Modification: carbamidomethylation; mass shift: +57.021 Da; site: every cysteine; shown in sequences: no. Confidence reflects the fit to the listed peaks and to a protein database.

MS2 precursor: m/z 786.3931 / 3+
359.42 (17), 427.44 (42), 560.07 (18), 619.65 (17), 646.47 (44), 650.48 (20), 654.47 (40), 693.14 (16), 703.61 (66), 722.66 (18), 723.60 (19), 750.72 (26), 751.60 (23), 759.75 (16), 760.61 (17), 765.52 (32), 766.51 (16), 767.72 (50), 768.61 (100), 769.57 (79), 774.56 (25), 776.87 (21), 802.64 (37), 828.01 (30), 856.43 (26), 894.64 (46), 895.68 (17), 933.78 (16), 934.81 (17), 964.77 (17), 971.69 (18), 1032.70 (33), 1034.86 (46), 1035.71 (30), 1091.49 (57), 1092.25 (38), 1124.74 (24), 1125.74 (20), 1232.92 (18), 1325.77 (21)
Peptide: TEQAPELENLTVTEVGWDGLR
Probability: 0.90
Runners-up: nothing close
PTMs: none; Chemical formula: C102H161N27O37; Error: +1.2 ppm; Cleavages seen: 7 of 20; From protein: Tenascin (TNC, P24821); Measured neutral mass: 2356.157 Da; Cleavage: one end was not made by the enzyme
Peak annotations:
359.42 17 b3
427.44 42 none
560.07 18 none
619.65 17 none
646.47 44 y5
650.48 20 none
654.47 40 b12-H2O++
693.14 16 none
703.61 66 y6
722.66 18 none
723.60 19 none
750.72 26 none
751.60 23 none
759.75 16 none
760.61 17 none
765.52 32 none
766.51 16 none
767.72 50 none
768.61 100 none
769.57 79 none
774.56 25 none
776.87 21 none
802.64 37 y7
828.01 30 b15++
856.43 26 b16++
894.64 46 none
895.68 17 none
933.78 16 none
934.81 17 none
964.77 17 y17++
971.69 18 none
1032.70 33 y9
1034.86 46 none
1035.71 30 none
1091.49 57 none
1092.25 38 none
1124.74 24 none
1125.74 20 none
1232.92 18 y11
1325.77 21 b12

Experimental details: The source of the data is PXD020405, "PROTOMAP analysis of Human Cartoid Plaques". Sample: Homo sapiens. The sample: material: carotid atherosclerotic plaque tissue; clinical group: carotid atherosclerosis; method: SDS-PAGE in-gel tryptic digest, label-free LC-MS/MS; fraction: gel band 1. The proteins underwent trypsin digestion. The spectra were recorded with CID fragmentation. Fragment masses are of low resolution, good to about 0.5 m/z.